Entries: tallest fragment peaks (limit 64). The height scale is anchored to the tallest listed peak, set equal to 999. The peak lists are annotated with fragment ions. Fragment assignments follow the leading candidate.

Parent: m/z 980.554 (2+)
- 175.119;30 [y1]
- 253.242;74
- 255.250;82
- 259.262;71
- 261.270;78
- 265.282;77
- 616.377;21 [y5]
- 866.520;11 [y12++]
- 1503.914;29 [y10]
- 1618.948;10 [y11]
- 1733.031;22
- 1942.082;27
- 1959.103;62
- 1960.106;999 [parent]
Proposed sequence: (+42.01)-ADIDK(+304.21)LNIDSIIQR 0.90
Modifications: acetylation on the N-terminus and a TMTpro tag on K5; Elemental formula: C79[13C]7H147N21[15N]2O28; Calculated monoisotopic mass: 1959.0961 Da; Organism: Cricetulus griseus; Order not shown by the fragments: A1-D2, K5-D9, S10-Q13

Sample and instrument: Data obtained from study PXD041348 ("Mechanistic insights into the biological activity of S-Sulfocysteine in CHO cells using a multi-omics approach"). The sample derives from Cricetulus griseus. Sample details: run type: fraction series; strain: CHO-K1 GS; material: cells; extract: tryptic peptides, high pH reversed-phase fraction; fraction: fraction 2. Peptides were produced with trypsin as the protease. Data acquired on timsTOF Pro.